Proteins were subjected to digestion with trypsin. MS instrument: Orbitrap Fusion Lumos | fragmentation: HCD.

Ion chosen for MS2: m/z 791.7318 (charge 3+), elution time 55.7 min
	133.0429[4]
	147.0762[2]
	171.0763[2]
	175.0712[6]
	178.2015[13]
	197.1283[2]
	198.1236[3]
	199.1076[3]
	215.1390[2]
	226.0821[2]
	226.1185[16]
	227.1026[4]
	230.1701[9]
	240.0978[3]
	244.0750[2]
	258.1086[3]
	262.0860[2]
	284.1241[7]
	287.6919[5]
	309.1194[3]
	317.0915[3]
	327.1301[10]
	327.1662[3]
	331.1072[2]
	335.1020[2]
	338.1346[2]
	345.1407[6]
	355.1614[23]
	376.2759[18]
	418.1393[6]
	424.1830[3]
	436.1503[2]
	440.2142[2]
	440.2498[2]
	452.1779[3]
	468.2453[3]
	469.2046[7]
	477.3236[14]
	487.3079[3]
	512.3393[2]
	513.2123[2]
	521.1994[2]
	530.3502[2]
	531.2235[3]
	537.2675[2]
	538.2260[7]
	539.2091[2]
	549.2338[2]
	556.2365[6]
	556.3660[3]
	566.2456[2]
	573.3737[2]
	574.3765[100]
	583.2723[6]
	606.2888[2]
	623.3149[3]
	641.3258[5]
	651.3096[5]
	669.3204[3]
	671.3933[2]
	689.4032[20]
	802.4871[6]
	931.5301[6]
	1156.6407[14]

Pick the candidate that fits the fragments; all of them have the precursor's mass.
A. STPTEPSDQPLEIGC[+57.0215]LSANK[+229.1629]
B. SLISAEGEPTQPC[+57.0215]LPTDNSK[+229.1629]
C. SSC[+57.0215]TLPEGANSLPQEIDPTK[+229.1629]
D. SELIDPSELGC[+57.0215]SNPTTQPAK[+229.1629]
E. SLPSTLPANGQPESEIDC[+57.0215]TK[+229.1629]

The peptide is SSC[+57.0215]TLPEGANSLPQEIDPTK[+229.1629] (C). b and y ion matches: 1 for A, 1 for B, 12 for C, 1 for D and 2 for E.

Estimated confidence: 99%
Ion assignments: 133.0429 = imm. C(cam), 147.0762 = a_2, 175.0712 = b_2, 197.1283 = internal-TL-H2O, 198.1236 = internal-PQ-CO, 199.1076 = internal-PT, 215.1390 = internal-TL, 226.1185 = internal-PQ, 227.1026 = internal-PE, 230.1701 = whole tag, 240.0978 = internal-QE-H2O, 244.0750 = internal-C[+57.0215]T-H2O, 258.1086 = internal-QE, 262.0860 = internal-C[+57.0215]T, 284.1241 = internal-PEG, 287.6919 = y_3(2+), 317.0915 = b_3-H2O, 335.1020 = b_3, 355.1614 = internal-PQE, 376.2759 = y_1, 418.1393 = b_4-H2O, 436.1503 = b_4, 468.2453 = internal-LPQE, 469.2046 = internal-PEGAN, 477.3236 = y_2, 531.2235 = b_5-H2O, 549.2338 = b_5, 556.2365 = internal-PEGANS, 556.3660 = y_3-H2O, 574.3765 = y_3, 583.2723 = internal-PQEID, 671.3933 = y_4-H2O, 689.4032 = y_4, 802.4871 = y_5, 931.5301 = y_6, 1156.6407 = y_8